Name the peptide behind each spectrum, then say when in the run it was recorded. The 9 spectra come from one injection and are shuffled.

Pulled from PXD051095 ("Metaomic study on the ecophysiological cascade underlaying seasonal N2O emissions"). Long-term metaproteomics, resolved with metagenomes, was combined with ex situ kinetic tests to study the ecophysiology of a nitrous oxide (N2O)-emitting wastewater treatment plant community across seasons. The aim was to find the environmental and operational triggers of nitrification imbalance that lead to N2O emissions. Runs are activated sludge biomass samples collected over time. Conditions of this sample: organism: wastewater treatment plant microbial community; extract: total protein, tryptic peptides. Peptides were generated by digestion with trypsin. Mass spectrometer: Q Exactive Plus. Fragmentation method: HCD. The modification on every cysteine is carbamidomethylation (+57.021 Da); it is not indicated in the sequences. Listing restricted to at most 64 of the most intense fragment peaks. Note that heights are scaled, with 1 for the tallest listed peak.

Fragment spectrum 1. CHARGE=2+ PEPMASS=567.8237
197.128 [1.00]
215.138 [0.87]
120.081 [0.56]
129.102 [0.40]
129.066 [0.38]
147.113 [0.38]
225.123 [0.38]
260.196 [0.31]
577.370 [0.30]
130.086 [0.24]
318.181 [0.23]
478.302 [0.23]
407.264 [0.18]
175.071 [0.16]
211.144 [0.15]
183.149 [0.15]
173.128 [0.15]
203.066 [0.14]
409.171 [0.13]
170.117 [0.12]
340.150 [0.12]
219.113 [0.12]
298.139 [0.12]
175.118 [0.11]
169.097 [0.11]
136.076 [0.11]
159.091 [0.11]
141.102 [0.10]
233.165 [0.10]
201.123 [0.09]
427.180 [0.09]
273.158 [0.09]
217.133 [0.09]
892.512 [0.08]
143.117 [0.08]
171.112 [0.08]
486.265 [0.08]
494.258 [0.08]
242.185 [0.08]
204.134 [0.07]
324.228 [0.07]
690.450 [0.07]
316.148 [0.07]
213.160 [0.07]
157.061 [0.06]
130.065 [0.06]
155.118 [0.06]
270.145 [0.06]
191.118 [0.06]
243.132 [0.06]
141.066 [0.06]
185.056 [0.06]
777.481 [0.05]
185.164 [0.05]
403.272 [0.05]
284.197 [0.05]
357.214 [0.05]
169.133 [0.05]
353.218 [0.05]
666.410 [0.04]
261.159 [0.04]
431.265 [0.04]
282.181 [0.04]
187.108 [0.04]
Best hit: EIDSIVAFLK (prob. 0.99)
Assignments:
| m/z | ion |
|---|---|
| 120.08 | imm F |
| 129.10 | y1-H2O+ |
| 130.09 | y1-NH3+ |
| 143.12 | int VA-CO |
| 147.11 | y1+ |
| 171.11 | int VA |
| 173.13 | int SI-CO |
| 175.07 | int DS-CO |
| 185.06 | int DS-H2O |
| 185.16 | int IV-CO |
| 191.12 | int AF-CO |
| 201.12 | int SI |
| 203.07 | int DS |
| 213.16 | int IV |
| 215.14 | a2+ |
| 219.11 | int AF |
| 225.12 | b2-H2O+ |
| 233.17 | int FL-CO |
| 242.19 | y2-H2O+ |
| 243.13 | b2+ |
| 260.20 | y2+ |
| 261.16 | int FL |
| 284.20 | int IVA |
| 298.14 | int IDS-H2O |
| 316.15 | int IDS |
| 318.18 | int VAF |
| 340.15 | b3-H2O+ |
| 407.26 | y3+ |
| 427.18 | b4-H2O+ |
| 431.27 | int IVAF |
| 478.30 | y4+ |
| 577.37 | y5+ |
| 690.45 | y6+ |
| 777.48 | y7+ |
| 892.51 | y8+ |
Elution time: 93.9 minutes

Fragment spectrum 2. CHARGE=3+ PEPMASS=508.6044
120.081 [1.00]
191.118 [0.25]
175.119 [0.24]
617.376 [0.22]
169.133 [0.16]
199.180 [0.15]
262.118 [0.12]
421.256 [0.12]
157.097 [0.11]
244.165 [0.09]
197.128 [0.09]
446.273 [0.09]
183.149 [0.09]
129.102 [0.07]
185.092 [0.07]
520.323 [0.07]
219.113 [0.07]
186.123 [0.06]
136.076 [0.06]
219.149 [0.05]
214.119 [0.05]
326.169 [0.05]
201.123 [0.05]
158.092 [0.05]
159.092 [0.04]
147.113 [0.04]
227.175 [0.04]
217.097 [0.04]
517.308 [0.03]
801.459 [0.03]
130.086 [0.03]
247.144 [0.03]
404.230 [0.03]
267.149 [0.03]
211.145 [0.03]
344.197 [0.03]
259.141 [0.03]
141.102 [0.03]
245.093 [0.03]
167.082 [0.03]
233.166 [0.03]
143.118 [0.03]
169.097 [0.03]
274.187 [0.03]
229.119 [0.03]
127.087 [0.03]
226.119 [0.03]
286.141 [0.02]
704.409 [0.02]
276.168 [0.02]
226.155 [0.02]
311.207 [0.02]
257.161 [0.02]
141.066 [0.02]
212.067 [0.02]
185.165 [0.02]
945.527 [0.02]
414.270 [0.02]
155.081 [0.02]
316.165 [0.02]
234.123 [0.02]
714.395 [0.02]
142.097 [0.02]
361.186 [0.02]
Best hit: AFFNVGSPSPVFVR (prob. 0.99)
Assignments:
| m/z | ion |
|---|---|
| 120.08 | imm F |
| 129.10 | int VG-CO |
| 157.10 | int VG |
| 158.09 | y1-NH3+ |
| 167.08 | int SP-H2O |
| 169.13 | int PV-CO |
| 175.12 | y1+ |
| 185.09 | int SP |
| 186.12 | int NV-CO |
| 191.12 | a2+ |
| 197.13 | int PV |
| 214.12 | int NV |
| 219.11 | b2+ |
| 219.15 | int VF-CO |
| 234.12 | int FN-CO |
| 247.14 | int VF |
| 257.16 | y2-NH3+ |
| 262.12 | int FN |
| 274.19 | y2+ |
| 344.20 | y6-NH3++ |
| 361.19 | int FNV |
| 404.23 | y3-NH3+ |
| 421.26 | y3+ |
| 520.32 | y4+ |
| 617.38 | y5+ |
| 704.41 | y6+ |
| 801.46 | y7+ |
Elution time: 88.4 minutes

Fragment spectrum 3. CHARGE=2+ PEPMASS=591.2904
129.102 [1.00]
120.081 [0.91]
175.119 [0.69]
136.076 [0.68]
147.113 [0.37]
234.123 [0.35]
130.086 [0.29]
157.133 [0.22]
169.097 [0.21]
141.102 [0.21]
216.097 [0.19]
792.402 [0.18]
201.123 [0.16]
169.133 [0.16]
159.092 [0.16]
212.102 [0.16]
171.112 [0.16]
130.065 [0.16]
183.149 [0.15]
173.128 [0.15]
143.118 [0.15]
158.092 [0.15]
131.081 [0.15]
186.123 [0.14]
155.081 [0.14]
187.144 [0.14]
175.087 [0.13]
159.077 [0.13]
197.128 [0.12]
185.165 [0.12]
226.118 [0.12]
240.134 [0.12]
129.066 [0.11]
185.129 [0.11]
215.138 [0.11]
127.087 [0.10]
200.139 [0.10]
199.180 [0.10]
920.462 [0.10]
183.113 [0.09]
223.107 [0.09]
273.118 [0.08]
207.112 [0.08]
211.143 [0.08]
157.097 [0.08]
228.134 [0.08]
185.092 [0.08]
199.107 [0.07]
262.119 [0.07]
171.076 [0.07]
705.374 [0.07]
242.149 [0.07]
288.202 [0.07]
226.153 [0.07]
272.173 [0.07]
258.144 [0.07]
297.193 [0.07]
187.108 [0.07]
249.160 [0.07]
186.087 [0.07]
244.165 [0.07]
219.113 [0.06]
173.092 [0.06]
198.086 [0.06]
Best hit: NFQSGMQTLR (prob. 0.98)
Assignments:
| m/z | ion |
|---|---|
| 120.08 | imm F |
| 158.09 | y1-NH3+ |
| 175.12 | y1+ |
| 234.12 | a2+ |
| 262.12 | b2+ |
| 273.12 | int QSG |
| 288.20 | y2+ |
| 705.37 | y6+ |
| 792.40 | y7+ |
| 920.46 | y8+ |
Elution time: 33.8 minutes

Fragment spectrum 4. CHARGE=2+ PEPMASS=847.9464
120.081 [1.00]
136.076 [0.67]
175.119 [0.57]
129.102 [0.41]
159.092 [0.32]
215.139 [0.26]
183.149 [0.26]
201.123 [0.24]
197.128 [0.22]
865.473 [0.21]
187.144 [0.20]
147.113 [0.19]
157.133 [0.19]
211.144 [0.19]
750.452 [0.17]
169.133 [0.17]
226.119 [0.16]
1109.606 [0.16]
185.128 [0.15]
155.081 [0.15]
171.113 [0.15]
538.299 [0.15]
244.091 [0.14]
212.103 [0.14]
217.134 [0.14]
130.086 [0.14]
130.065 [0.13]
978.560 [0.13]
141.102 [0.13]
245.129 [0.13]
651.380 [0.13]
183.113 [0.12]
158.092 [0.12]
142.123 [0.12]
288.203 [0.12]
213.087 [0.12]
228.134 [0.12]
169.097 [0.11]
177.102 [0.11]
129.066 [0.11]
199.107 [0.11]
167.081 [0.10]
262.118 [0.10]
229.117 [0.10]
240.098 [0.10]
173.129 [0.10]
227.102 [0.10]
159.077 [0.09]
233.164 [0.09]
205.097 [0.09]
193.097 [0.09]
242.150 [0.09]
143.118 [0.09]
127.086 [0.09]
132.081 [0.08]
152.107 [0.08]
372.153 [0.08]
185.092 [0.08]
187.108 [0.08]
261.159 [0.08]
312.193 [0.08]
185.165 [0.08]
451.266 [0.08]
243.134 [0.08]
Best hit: LTDQQMLDVLSYIR (prob. 0.90)
Assignments:
| m/z | ion |
|---|---|
| 136.08 | imm Y |
| 158.09 | y1-NH3+ |
| 175.12 | y1+ |
| 187.14 | a2+ |
| 197.13 | b2-H2O+ |
| 215.14 | b2+ |
| 288.20 | y2+ |
| 372.15 | int DQQ |
| 451.27 | y3+ |
| 538.30 | y4+ |
| 651.38 | y5+ |
| 750.45 | y6+ |
| 865.47 | y7+ |
| 978.56 | y8+ |
| 1109.61 | y9+ |
Elution time: 112.5 minutes

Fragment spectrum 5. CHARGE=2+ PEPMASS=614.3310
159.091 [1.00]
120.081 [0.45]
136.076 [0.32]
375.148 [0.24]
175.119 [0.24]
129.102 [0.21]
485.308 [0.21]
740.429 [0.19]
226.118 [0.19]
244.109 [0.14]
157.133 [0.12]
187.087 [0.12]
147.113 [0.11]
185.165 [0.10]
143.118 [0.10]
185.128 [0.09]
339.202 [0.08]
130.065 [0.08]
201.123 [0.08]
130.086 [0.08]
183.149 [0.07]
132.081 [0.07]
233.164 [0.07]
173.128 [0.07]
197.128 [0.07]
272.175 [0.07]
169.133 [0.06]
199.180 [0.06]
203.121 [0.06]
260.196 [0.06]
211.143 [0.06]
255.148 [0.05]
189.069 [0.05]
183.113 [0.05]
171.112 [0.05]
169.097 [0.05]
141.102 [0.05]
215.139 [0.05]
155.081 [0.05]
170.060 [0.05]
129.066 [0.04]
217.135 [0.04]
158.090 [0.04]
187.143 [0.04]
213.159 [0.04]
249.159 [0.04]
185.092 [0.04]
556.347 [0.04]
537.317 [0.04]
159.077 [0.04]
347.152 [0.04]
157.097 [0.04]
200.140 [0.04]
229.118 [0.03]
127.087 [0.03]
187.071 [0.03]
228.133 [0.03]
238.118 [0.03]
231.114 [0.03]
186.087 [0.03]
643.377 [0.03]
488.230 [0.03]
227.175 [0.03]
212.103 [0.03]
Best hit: MGWLPSAPQLK (prob. 0.99)
Assignments:
| m/z | ion |
|---|---|
| 129.10 | y1-H2O+ |
| 130.09 | y1-NH3+ |
| 147.11 | y1+ |
| 159.09 | imm W |
| 189.07 | b2+ |
| 260.20 | y2+ |
| 339.20 | int PQL |
| 347.15 | a3+ |
| 375.15 | b3+ |
| 485.31 | y4+ |
| 488.23 | b4+ |
| 556.35 | y5+ |
| 643.38 | y6+ |
| 740.43 | y7+ |
Elution time: 74.7 minutes

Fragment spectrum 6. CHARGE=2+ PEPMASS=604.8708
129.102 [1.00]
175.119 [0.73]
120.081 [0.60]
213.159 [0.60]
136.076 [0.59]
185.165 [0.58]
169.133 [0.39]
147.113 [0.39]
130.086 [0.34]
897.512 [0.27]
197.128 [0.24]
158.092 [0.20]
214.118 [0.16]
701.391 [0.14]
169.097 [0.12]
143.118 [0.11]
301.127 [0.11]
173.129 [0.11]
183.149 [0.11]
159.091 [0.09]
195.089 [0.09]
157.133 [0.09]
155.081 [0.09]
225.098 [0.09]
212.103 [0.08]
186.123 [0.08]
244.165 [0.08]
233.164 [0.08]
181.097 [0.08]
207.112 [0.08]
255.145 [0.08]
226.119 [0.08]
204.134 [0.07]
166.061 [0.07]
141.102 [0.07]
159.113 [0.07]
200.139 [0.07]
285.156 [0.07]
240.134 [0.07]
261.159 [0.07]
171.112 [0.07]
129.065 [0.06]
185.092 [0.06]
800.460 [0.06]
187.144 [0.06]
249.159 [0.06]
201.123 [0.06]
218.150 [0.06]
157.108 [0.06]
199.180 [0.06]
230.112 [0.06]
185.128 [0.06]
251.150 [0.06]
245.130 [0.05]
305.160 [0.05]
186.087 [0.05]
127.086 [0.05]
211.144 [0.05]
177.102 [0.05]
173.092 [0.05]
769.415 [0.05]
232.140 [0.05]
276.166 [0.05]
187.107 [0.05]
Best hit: LVVPVAERPTK (prob. 0.99)
Assignments:
| m/z | ion |
|---|---|
| 129.10 | y1-H2O+ |
| 130.09 | y1-NH3+ |
| 147.11 | y1+ |
| 185.17 | a2+ |
| 213.16 | b2+ |
| 701.39 | y6+ |
| 800.46 | y7+ |
| 897.51 | y8+ |
Elution time: 23.8 minutes

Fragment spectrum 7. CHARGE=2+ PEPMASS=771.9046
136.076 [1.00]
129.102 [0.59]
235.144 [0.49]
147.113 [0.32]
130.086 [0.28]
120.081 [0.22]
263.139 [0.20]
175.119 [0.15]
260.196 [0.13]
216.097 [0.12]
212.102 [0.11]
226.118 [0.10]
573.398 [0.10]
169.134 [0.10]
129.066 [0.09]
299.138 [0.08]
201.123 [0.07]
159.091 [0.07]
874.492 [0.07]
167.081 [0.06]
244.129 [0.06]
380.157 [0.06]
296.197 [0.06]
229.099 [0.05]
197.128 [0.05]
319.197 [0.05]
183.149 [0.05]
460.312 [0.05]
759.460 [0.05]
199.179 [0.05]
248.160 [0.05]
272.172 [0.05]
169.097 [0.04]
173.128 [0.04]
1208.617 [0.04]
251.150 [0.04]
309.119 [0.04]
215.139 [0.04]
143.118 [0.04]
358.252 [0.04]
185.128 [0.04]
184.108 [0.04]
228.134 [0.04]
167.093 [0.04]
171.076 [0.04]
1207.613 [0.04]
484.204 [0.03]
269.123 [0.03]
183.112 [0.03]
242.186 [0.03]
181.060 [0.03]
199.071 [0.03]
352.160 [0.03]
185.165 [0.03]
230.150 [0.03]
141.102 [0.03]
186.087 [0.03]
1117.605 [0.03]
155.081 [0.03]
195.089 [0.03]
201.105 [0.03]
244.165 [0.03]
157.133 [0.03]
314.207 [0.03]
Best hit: VYYDKDADLSLIK (prob. 0.99)
Assignments:
| m/z | ion |
|---|---|
| 129.10 | y1-H2O+ |
| 130.09 | y1-NH3+ |
| 136.08 | imm Y |
| 147.11 | y1+ |
| 173.13 | int LS-CO |
| 183.11 | int LS-H2O |
| 201.12 | int LS |
| 235.14 | a2+ |
| 242.19 | y2-H2O+ |
| 244.13 | int DK |
| 260.20 | y2+ |
| 263.14 | b2+ |
| 296.20 | int LSL-H2O |
| 314.21 | int LSL |
| 460.31 | y4+ |
| 573.40 | y5+ |
| 759.46 | y7+ |
| 874.49 | y8+ |
| 1117.61 | y10+ |
Elution time: 57.4 minutes

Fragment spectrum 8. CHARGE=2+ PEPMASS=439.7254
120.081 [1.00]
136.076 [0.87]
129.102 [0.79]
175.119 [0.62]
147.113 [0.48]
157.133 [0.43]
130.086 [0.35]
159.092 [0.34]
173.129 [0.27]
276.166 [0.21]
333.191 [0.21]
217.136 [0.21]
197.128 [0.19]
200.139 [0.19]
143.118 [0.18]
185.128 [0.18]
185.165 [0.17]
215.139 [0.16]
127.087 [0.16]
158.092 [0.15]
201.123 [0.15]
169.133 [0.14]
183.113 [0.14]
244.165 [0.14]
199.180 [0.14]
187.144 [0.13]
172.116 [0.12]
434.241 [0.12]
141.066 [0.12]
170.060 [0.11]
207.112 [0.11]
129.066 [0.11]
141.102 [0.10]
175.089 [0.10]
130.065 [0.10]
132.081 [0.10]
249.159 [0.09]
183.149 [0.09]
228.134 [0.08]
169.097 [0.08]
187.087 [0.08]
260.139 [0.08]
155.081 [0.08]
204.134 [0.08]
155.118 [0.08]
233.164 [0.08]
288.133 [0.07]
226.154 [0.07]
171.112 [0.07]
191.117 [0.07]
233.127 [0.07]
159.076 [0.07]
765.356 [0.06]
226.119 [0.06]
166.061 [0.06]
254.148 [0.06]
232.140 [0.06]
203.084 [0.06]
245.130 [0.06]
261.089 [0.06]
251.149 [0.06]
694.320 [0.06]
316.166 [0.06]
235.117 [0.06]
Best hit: IAMETWK (prob. 0.98)
Assignments:
| m/z | ion |
|---|---|
| 129.10 | y1-H2O+ |
| 130.09 | y1-NH3+ |
| 147.11 | y1+ |
| 157.13 | a2+ |
| 159.09 | imm W |
| 185.13 | b2+ |
| 316.17 | b3+ |
| 333.19 | y2+ |
| 434.24 | y3+ |
| 694.32 | y5+ |
| 765.36 | y6+ |
Elution time: 31.8 minutes

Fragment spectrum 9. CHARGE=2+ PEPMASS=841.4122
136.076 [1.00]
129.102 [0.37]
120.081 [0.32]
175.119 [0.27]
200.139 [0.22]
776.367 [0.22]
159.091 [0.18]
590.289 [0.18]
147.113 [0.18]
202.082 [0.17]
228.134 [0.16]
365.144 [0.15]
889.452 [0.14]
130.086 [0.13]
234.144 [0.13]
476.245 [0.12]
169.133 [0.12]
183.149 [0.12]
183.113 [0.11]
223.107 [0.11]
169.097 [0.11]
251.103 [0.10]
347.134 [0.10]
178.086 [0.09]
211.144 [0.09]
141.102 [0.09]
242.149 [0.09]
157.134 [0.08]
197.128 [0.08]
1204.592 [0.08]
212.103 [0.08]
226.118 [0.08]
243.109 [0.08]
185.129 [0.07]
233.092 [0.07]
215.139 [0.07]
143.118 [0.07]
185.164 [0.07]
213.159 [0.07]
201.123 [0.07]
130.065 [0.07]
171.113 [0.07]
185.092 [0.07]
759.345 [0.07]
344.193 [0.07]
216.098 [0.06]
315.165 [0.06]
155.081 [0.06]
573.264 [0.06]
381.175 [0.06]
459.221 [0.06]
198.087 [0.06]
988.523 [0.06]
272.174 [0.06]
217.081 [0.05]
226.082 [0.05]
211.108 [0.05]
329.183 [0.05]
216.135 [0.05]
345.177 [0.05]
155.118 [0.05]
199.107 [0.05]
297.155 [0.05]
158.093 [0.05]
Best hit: YSNLTDVIWNNQSK (prob. 0.99)
Assignments:
| m/z | ion |
|---|---|
| 129.10 | y1-H2O+ |
| 130.09 | y1-NH3+ |
| 136.08 | imm Y |
| 147.11 | y1+ |
| 159.09 | imm W |
| 185.16 | int VI-CO |
| 197.13 | int LT-H2O |
| 198.09 | int QS-H2O |
| 200.14 | int NL-CO |
| 202.08 | int SN |
| 213.16 | int VI |
| 215.14 | int LT |
| 216.10 | int QS |
| 216.14 | y2-H2O+ |
| 217.08 | int TD |
| 223.11 | a2+ |
| 228.13 | int NL |
| 233.09 | b2-H2O+ |
| 234.14 | y2+ |
| 243.11 | int NQ |
| 251.10 | b2+ |
| 297.16 | int SNL-H2O |
| 315.17 | int SNL |
| 329.18 | int NLT |
| 344.19 | y3-H2O+ |
| 345.18 | y3-NH3+ |
| 347.13 | b3-H2O+ |
| 365.14 | b3+ |
| 459.22 | y4-NH3+ |
| 476.25 | y4+ |
| 573.26 | y5-NH3+ |
| 590.29 | y5+ |
| 759.35 | y6-NH3+ |
| 776.37 | y6+ |
| 889.45 | y7+ |
| 988.52 | y8+ |
| 1204.59 | y10+ |
Elution time: 76.6 minutes